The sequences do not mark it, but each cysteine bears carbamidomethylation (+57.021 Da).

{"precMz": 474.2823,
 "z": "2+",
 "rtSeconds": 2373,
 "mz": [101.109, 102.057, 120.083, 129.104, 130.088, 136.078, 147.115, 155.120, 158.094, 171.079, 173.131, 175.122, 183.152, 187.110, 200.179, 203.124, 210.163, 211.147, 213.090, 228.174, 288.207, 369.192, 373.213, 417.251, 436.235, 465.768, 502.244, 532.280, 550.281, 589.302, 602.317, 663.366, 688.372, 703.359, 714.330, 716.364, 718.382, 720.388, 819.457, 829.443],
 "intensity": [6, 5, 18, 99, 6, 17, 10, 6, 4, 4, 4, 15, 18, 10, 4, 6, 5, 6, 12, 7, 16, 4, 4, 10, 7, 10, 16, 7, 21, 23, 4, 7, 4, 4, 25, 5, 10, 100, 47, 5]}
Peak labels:
y1 +R 175.122
y4 +GFG 436.235
y5 +N 550.281
y6 +I 663.366
y7 +G 720.388
y8 +V 819.457
b2 +KV 228.174
y1-NH3 158.094
y7-NH3 703.359
b2-H2O 210.163
b2-NH3 211.147
a1 101.109
a2 200.179
prec-NH3 2+ 465.768
F immonium 120.083
Sequence: KVGINGFGR - 0.99
Mods: none
Chemical formula: C42H70N14O11
Error: +16.0 ppm
Bonds covered: 6 of 8
Measured neutral mass: 946.550 Da

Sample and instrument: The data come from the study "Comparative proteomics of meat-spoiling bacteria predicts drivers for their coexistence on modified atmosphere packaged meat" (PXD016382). The sample: material: bacterial cells; medium: meat simulation medium; time: exponential growth phase. Enzymatic digestion was performed using trypsin. Which instrument and fragmentation? Q Exactive HF-X and HCD.